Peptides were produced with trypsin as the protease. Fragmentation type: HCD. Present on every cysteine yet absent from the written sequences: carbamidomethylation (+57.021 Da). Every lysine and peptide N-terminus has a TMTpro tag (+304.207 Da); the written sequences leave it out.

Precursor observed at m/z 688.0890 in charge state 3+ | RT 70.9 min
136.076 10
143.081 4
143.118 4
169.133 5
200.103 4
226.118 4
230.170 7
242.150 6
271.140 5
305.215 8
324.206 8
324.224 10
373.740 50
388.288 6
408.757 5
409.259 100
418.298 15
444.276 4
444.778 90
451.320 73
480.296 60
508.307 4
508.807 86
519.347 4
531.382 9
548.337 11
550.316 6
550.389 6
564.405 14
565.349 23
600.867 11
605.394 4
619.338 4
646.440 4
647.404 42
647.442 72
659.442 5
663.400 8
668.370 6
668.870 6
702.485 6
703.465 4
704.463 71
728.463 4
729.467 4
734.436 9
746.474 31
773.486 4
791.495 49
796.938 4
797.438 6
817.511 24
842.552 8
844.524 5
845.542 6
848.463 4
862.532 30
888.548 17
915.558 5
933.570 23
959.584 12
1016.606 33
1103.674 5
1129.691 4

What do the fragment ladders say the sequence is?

The neutral mass of the precursor (m/z 688.0890, 3+) is 2061.245 Da.

The y series is read from the C-terminus and starts from water plus a proton (19.018):
y1 451.320: +432.302 = K(+304.21)
y2 550.389: +99.069 = V
y3 647.442: +97.053 = P
y4 704.463: +57.021 = G
y5 791.495: +87.032 = S
y6 862.532: +71.037 = A
y7 933.570: +71.038 = A
y9 1103.674: +170.104 = a gap that fits A + V, or G + L/I (order open)
Delta mass, final y ion to intact peptide (MH+): 958.58 = residues left unassigned

b series, read from the N-terminus, beginning at a proton (1.007):
b(n) 548.337: +547.330 = a gap that fits R + S, after taking off the terminal +304.21 (order open)
b(n) 647.404: +99.067 = V
b(n) 746.474: +99.070 = V
b(n) 817.511: +71.037 = A
b(n) 888.548: +71.037 = A
b(n) 959.584: +71.036 = A
b(n) 1016.606: +57.022 = G
b(n) 1129.691: +113.085 = L/I

From these steps alone: <547.330>VVAAAGLAASGPVK. Mass does not tell L from I, so L stands for either.

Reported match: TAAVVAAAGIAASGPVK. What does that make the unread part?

- [+304.2071]-TAA: calculated 547.329, observed 547.330
Total: 2061.244 Da calculated, 2061.245 Da from the precursor.

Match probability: 99%
Ions assigned:
mz,ion
143.081,AA internal
200.103,AAG internal
242.150,AAV internal
271.140,AAAG internal
305.215,cleaved tag
324.224,y3++
451.320,y1
548.337,b3
550.389,y2
647.404,b4
647.442,y3
704.463,y4
728.463,b5-H2O
746.474,b5
773.486,y5-H2O
791.495,y5
817.511,b6
844.524,y6-H2O
862.532,y6
888.548,b7
915.558,y7-H2O
933.570,y7
959.584,b8
1016.606,b9
1103.674,y9
1129.691,b10